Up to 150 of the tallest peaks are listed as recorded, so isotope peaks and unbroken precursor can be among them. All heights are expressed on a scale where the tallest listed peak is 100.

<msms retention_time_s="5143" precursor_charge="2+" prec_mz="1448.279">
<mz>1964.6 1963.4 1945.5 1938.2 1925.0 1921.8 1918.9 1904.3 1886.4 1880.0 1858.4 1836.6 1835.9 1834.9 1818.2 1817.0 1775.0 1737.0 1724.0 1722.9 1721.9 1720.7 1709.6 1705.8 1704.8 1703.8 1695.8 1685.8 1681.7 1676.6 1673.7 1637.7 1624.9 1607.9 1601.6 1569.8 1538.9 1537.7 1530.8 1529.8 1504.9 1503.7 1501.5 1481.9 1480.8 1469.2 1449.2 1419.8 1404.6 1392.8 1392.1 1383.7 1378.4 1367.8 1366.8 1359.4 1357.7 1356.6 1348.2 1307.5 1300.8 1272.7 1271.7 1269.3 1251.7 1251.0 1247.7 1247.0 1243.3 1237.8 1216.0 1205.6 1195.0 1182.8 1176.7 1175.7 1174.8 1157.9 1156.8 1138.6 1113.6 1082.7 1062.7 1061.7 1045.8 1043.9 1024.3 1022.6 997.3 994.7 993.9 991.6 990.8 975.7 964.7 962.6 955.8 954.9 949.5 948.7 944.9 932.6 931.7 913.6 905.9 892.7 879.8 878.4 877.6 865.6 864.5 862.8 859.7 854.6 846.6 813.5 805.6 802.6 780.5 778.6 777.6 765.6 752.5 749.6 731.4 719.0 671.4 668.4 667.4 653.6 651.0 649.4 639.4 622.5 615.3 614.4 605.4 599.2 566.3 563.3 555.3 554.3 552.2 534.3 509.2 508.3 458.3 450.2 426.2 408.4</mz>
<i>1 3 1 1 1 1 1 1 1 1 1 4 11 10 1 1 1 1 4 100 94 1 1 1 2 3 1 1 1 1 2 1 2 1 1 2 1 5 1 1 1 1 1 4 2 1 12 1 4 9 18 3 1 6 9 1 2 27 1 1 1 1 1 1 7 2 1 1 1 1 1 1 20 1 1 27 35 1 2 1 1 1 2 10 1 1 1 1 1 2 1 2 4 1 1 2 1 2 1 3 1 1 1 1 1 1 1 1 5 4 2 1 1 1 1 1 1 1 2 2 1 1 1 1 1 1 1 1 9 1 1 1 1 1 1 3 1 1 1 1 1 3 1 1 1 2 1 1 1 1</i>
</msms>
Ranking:
* [Acetyl]-AAPLLPLSQQIPSGNPLYESYYK[iTRAQ8plex] (prob. 99%)
Elemental formula: C128[13C]7H207N30[15N]O39 | Calculated mass: 2894.5373 Da | Intensity explained: 71% | Bonds covered: 10 of 22 | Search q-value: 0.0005 | Residues the ladder does not order: P3-L5, P6-Q10, P12-S13, P16-E19, S20-Y21, Y22-K23
Assigned peaks: 508.3: b5, 509.2: b5+i, 614.4: y2, 615.3: y2+i, 864.5: y4, 1061.7: b10, 1062.7: b10+i, 1174.8: b11, 1175.7: b11+i, 1195.0: y18(2+), 1251.7: y7-H2O, 1356.6: y21(2+), 1366.8: y8, 1367.8: y8+i, 1392.1: y22(2+), 1480.8: y9, 1537.7: y10, 1538.9: y10+i, 1703.8: y12-H2O, 1704.8: y12-H2O+i, 1721.9: y12, 1722.9: y12+i, 1834.9: y13, 1835.9: y13+i

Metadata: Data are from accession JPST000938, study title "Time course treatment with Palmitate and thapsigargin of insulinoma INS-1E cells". The sample derives from Rattus rattus. The sample: material: INS-1E insulinoma cells; strain: INS-1E. The digestion used trypsin. Tandem mass spectra were obtained on LTQ Orbitrap Velos by means of CID fragmentation. Expect fragment mass errors of up to 0.5 m/z.